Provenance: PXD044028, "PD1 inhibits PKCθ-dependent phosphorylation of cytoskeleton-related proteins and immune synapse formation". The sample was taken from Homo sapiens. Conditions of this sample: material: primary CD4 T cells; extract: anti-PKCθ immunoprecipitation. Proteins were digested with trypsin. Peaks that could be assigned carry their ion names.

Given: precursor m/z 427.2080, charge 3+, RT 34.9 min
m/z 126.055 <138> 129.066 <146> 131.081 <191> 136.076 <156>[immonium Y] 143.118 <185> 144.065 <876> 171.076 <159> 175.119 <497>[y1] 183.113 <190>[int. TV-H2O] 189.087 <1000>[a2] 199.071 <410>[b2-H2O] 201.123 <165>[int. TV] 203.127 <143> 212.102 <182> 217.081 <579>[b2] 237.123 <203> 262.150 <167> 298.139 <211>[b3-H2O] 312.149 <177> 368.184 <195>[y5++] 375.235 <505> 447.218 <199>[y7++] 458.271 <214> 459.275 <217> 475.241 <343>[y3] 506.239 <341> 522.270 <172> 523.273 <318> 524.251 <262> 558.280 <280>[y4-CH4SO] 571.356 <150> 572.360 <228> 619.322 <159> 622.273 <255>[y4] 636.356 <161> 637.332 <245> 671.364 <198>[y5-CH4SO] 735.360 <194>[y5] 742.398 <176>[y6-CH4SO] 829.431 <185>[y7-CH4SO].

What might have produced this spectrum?
1) DTVASALM[+15.9949]YHR 99%

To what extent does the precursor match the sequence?
Since the calculated m/z is 427.2082, the error works out to -0.4 ppm.

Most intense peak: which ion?
m/z 189.087: a2, the first 2 residues (DT), charge 1+, minus CO.

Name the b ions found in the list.
b2.